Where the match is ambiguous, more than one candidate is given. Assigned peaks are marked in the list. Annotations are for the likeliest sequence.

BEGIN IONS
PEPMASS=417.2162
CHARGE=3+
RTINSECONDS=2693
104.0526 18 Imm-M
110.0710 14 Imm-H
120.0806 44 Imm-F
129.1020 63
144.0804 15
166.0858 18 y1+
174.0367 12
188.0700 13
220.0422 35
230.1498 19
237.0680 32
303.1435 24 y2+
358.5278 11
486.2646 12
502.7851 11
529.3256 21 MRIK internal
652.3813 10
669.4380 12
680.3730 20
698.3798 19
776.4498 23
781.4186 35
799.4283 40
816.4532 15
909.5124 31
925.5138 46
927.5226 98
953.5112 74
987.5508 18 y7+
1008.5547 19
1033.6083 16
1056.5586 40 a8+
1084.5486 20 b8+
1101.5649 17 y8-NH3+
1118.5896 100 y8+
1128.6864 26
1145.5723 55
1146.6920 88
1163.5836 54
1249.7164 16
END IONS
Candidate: MMRIKTWHF
Confidence: 95%
Formula: C58H88N16O11S2 | Calculated mass: 1248.6260 Da | Explained intensity: 27% | Backbone bonds with an ion: 4 of 8 | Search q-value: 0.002 | From protein: LIM domain-binding protein 1 (LDB1, Q86U70) | Measured neutral mass: 1248.627 Da

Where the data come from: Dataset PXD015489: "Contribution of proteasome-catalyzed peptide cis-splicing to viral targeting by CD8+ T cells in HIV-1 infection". The sample was sourced from Homo sapiens. Sample details: strain: C8166; material: T cell line cells; treatment: HIV-1 IIIB infection; extract: HLA class I-bound peptides (W6/32 immunoprecipitation). Keep in mind that nobody digested this sample with a protease before measuring it. Mass spectrometer used: Orbitrap Fusion Lumos.